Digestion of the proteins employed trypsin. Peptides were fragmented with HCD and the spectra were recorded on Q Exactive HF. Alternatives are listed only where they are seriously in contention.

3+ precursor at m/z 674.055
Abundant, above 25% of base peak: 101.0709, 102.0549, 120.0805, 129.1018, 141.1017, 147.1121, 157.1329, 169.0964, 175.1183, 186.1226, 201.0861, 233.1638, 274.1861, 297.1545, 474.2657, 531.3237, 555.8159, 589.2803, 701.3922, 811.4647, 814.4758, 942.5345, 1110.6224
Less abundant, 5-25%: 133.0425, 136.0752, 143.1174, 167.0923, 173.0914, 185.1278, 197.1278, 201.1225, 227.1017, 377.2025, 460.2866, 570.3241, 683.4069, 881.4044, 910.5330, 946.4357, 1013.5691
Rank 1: [Carbamidomethyl]-KVVADIAGVPAQINIAEVR (0.75)
Precursor neutral mass: 2019.143 Da
Explained peaks: Imm-Q at 101.0709 | Imm-E at 102.0549 | y1 at 175.1183 | b1 at 186.1226 | y2 at 274.1861 | PAQ internal at 297.1545 | y4 at 474.2657 | y10++ at 555.8159 | b5 at 570.3241 | b6 at 683.4069 | y6 at 701.3922 | b8 at 811.4647 | y7 at 814.4758 | b9 at 910.5330 | y8 at 942.5345 | y9 at 1013.5691 | y10 at 1110.6224